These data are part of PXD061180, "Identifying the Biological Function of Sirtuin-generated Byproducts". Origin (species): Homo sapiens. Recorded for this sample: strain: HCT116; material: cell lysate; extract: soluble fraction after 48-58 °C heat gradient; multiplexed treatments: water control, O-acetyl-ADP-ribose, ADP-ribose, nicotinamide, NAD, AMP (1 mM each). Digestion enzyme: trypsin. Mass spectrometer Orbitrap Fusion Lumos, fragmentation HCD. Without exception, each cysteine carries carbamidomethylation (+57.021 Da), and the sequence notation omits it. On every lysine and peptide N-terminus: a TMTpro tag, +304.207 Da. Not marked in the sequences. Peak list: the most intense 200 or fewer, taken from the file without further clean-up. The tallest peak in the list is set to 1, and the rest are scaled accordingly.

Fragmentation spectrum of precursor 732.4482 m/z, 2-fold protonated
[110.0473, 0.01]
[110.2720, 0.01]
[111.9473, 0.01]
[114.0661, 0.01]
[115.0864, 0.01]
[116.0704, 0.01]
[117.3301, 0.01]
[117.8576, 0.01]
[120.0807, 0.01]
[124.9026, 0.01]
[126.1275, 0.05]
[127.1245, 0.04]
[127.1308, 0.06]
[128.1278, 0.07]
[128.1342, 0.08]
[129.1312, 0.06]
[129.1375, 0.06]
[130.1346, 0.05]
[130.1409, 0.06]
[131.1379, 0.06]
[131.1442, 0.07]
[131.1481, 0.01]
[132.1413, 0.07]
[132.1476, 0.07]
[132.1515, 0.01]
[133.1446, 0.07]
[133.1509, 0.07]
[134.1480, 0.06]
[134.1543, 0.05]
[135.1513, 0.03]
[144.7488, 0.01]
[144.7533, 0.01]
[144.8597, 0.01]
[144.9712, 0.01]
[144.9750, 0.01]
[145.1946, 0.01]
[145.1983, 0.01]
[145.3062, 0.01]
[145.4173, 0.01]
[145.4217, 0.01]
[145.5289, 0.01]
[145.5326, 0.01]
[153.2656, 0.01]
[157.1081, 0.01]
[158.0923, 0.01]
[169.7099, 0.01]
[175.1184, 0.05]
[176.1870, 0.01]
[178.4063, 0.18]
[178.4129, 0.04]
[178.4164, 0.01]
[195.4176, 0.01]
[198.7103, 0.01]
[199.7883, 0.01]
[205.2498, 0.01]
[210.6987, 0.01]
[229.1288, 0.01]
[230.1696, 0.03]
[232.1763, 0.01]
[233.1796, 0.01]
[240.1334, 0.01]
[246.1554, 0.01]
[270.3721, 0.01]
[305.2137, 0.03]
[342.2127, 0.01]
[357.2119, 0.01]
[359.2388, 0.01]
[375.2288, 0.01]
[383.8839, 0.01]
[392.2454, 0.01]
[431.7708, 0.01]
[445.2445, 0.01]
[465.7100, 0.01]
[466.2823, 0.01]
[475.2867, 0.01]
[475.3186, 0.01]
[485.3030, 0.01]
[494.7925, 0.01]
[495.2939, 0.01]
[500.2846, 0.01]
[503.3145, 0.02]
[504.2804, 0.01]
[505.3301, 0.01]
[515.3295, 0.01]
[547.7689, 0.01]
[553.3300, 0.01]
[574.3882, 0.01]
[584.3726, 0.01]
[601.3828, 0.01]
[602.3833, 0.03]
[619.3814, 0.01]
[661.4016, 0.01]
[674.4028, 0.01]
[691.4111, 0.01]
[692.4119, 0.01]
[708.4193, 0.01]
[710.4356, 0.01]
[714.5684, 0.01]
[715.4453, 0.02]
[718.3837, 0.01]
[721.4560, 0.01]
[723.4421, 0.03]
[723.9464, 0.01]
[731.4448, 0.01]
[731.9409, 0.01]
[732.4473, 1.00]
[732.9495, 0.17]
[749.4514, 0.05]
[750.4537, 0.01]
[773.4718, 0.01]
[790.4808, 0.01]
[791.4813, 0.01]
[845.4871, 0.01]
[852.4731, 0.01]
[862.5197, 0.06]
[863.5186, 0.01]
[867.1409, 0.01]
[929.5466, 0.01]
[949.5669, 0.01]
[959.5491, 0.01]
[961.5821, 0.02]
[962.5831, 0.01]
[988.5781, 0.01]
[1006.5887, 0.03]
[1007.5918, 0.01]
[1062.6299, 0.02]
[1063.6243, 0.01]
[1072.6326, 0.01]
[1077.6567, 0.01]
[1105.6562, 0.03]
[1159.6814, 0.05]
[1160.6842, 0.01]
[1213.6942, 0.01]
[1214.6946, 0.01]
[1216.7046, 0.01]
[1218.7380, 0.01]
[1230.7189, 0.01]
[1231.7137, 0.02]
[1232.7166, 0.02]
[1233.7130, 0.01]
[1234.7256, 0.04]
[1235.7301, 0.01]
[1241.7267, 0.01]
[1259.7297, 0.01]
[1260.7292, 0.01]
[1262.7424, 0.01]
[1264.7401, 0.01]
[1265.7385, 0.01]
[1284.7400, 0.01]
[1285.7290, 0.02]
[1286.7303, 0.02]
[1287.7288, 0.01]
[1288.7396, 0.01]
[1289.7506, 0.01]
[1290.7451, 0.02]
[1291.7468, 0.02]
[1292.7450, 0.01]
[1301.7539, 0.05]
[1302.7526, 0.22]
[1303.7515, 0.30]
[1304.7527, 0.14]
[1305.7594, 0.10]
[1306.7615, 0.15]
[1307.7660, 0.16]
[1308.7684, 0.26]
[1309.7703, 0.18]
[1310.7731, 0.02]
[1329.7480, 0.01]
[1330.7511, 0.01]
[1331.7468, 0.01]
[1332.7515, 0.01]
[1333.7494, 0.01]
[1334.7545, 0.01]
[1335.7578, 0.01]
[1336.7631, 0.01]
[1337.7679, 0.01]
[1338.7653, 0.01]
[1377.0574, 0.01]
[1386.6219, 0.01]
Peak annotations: 175.12 = y1; 246.16 = y2; 359.24 = y3; 515.33 = y5; 715.45 = y7; 961.58 = y9; 1062.63 = y10; 503.31 = b2; 602.38 = b3; 749.45 = b4; 949.57 = b6; 1006.59 = b7; 1105.66 = b8; 1218.74 = b9; 157.11 = y1-H2O; 158.09 = y1-NH3; 229.13 = y2-NH3; 342.21 = y3-NH3; 845.49 = y8-NH3; 485.30 = b2-H2O; 584.37 = b3-H2O; 988.58 = b7-H2O; 475.32 = a2; 574.39 = a3; 721.46 = a4; 1077.66 = a8; 723.44 = p-H2O 2+; 732.45 = p 2+; 120.08 = immonium F; 305.21 = tag ion; 126.13 = tag reporter; 127.12 = tag reporter; 127.13 = tag reporter; 128.13 = tag reporter; 128.13 = tag reporter; 129.13 = tag reporter; 129.14 = tag reporter; 130.13 = tag reporter; 130.14 = tag reporter; 131.14 = tag reporter; 131.14 = tag reporter; 131.15 = tag reporter; 132.14 = tag reporter; 132.15 = tag reporter; 132.15 = tag reporter; 133.14 = tag reporter; 133.15 = tag reporter; 134.15 = tag reporter; 134.15 = tag reporter; 135.15 = tag reporter; 723.95 = p-H2O 2+ M+1; 732.95 = p 2+ M+1; 750.45 = b4 M+1; 962.58 = y9 M+1; 1007.59 = b7 M+1; 1063.62 = y10 M+1
Call: PTVFISGVIAR
Posterior probability: 99%
Other possibilities: n/a
Mods: only the fixed ones | Elemental formula: C62[13C]7H115N15[15N]2O17 | Theoretical neutral mass: 1462.8832 Da | Backbone bonds with an ion: 9 of 10 | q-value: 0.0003 | Protein: Death-associated protein 1 (DAP, P51397) | Position in protein: 55-65 | Organism: Homo sapiens | Residues the ladder does not order: I5-S6